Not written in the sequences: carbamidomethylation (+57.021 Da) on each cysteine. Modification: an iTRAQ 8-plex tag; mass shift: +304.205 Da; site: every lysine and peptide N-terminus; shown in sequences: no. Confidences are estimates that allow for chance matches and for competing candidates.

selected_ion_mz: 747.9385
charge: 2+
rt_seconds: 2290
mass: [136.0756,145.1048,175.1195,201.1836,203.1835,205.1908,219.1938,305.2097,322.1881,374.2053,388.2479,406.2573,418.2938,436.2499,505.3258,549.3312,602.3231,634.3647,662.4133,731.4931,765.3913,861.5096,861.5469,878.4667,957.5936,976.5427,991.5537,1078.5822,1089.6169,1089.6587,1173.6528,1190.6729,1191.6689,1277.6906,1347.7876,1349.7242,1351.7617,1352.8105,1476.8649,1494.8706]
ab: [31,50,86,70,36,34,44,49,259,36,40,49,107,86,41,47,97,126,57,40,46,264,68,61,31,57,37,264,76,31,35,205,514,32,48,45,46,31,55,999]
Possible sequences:
1. TLDLPIYVTR (confidence 99%)
Modified residues: only the fixed ones | Formula: C62[13C]7H115N16[15N]O19 | Calculated monoisotopic mass: 1493.8760 Da | Matched intensity: 41% | Bond coverage: 5 of 9 | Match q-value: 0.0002 | Source protein: Coatomer subunit alpha (COPA, A0ABI7WVH3) | Taxon: Felis catus | Observed mass: 1493.862 Da | Order taken from the database: L4-I6, Y7-T9
Explained peaks:
mz,ion
1494.8706,parent
861.5096,y7
634.3647,b3
175.1195,y1
1089.6169,y9
976.5427,y8
305.2097,tag ion
406.2573,b1
136.0756,imm. Y
957.5936,b6

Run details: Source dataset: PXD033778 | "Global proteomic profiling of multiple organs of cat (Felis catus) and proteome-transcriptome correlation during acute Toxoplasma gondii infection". The sample derives from Felis catus. Recorded for this sample: time: 7 days post-infection. The proteins underwent trypsin digestion. Run on TripleTOF 5600.